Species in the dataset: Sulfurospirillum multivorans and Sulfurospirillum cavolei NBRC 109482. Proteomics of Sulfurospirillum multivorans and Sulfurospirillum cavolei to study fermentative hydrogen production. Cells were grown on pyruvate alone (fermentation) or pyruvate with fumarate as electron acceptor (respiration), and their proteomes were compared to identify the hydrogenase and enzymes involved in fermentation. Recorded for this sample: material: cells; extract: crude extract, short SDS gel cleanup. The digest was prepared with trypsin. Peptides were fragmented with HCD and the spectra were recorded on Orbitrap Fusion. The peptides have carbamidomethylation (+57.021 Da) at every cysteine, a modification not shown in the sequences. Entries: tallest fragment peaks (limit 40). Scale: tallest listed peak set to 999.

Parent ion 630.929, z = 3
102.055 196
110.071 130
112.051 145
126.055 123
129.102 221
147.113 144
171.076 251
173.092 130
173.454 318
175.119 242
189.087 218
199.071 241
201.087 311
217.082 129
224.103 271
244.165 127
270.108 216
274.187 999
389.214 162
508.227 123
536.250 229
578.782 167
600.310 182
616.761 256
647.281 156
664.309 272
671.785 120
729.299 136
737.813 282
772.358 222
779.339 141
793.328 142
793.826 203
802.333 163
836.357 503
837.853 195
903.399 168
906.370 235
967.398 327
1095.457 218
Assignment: ESAENQHQMGDQM[Oxidation]DVR, 0.99
Molecular formula: C72H115N25O31S2
Share of listed intensity explained: 80%
Organism: Sulfurospirillum multivorans
Measured neutral mass: 1889.765 Da
Peak annotations: 274.187 y2 | 836.357 y7 | 967.398 y8 | 201.087 AE internal | 737.813 y12++ | 664.309 y5 | 616.761 y10++ | 175.119 y1 | 199.071 b2-H2O | 906.370 b8-H2O | 536.250 y4 | 772.358 y7-CH4SO | 1095.457 y9 | 189.087 a2 | 270.108 b3-H2O | 793.826 y13-NH3++ | 102.055 a1 | 837.853 y14++ | 600.310 y5-CH4SO | 903.399 y8-CH4SO | 802.333 y13++ | 389.214 y3 | 647.281 y5-NH3 | 793.328 y13-H2O++ | 779.339 y6 | 729.299 y12-NH3++ | 110.071 imm H | 173.092 AE-CO internal | 217.082 b2 | 508.227 NQHQ internal | 671.785 y11-H2O++